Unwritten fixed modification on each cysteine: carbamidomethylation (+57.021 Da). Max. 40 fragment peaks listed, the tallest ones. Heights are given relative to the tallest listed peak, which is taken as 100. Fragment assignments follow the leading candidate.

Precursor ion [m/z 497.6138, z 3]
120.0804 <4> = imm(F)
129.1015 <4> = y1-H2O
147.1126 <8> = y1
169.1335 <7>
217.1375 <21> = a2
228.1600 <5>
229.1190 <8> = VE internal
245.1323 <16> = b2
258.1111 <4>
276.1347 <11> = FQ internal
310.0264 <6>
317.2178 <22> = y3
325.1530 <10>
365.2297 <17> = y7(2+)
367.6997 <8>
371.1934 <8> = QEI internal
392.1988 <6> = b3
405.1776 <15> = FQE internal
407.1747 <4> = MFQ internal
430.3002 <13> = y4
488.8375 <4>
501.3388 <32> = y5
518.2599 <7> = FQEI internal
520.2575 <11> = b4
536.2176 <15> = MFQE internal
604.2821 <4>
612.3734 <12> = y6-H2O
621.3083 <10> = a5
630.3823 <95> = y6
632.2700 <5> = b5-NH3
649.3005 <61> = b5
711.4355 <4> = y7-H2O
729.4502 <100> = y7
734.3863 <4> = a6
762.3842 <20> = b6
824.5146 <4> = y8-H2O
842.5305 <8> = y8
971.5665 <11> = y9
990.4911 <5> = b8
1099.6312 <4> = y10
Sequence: IMFQEIVEALGLK - 99%
Calculated mass: 1489.8214 Da | Precursor error: -1.3 ppm | Protein's organism: Schizosaccharomyces pombe | Measured neutral mass: 1489.820 Da

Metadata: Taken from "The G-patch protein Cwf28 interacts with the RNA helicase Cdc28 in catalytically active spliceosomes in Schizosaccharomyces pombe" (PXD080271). The sample material stems from Schizosaccharomyces pombe. Experimental condition: strain: h- cwf28-TAP::KanMX4; genotype: Cwf28 C-terminally TAP-tagged; material: tandem affinity purification eluate from cells; treatment: bait: Cwf28-TAP; medium: YE + 5S, 32 °C; extract: tandem affinity purification, tryptic digest. The digest was prepared with trypsin. These are HCD spectra acquired on LTQ Orbitrap Elite.